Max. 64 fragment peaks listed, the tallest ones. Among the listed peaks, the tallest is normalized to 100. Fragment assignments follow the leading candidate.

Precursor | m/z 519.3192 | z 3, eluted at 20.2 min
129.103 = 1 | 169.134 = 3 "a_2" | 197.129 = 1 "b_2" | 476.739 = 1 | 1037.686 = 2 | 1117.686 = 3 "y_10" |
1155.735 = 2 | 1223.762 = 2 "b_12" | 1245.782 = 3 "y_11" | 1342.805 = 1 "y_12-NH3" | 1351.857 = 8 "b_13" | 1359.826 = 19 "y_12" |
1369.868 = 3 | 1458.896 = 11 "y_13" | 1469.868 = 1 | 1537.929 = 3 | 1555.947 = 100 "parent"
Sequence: PVNKSGGKAKKKKW, 0.90
PTMs: none
Precursor mass error: -0.0 ppm
Intensity explained: 92%
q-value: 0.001
Source protein: Small ribosomal subunit protein eS25 (RPS25, P62851)
Location: 22-35
Species: Homo sapiens
Measured neutral mass: 1554.936 Da

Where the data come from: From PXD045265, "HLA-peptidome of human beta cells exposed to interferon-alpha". Material from Homo sapiens was analysed. The sample: strain: ECN90 beta-cell line; material: pancreatic beta cells; treatment: interferon-alpha; fraction: odd HPLC fractions pool. Digestion: none; peptides measured without protease treatment. The mass spectrometer was Q Exactive HF.